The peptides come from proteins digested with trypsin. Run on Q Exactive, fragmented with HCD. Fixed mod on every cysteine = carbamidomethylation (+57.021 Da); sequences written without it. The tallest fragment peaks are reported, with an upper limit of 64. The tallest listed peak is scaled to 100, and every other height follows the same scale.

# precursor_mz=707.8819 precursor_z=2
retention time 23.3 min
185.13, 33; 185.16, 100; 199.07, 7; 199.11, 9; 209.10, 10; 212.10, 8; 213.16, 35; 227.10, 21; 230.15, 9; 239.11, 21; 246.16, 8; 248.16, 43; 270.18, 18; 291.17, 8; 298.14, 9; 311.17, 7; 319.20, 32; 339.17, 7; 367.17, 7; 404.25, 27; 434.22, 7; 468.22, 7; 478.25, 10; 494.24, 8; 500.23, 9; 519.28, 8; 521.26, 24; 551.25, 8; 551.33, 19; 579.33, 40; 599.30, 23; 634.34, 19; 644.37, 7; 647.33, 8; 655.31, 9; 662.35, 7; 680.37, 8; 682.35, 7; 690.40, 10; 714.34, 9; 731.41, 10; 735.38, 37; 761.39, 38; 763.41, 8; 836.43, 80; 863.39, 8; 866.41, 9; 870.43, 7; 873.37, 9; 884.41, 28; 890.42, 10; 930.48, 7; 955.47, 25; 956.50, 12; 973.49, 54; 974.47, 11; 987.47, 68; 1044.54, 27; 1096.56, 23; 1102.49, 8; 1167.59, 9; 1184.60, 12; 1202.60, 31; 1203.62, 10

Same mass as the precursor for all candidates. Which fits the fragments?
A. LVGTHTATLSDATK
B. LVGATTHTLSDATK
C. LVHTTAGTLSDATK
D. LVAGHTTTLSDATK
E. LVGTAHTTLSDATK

Which one? E, LVGTAHTTLSDATK. Matched b and y ions stand at 13 for A, 13 for B, 11 for C, 13 for D and 16 for E.

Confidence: high, 99%
Annotated peaks: 248.16 y2; 319.20 y3; 434.22 y4; 521.26 y5; 634.34 y6; 735.38 y7; 836.43 y8; 973.49 y9; 1044.54 y10; 1202.60 y12; 213.16 b2; 270.18 b3; 579.33 b6; 680.37 b7; 1096.56 b11; 1167.59 b12; 230.15 y2-H2O; 955.47 y9-H2O; 478.25 y9-H2O++; 1184.60 y12-H2O; 662.35 b7-H2O; 763.41 b8-H2O; 185.16 a2; 551.33 a6; 209.10 AH internal; 239.11 HT internal; 367.17 GTAH internal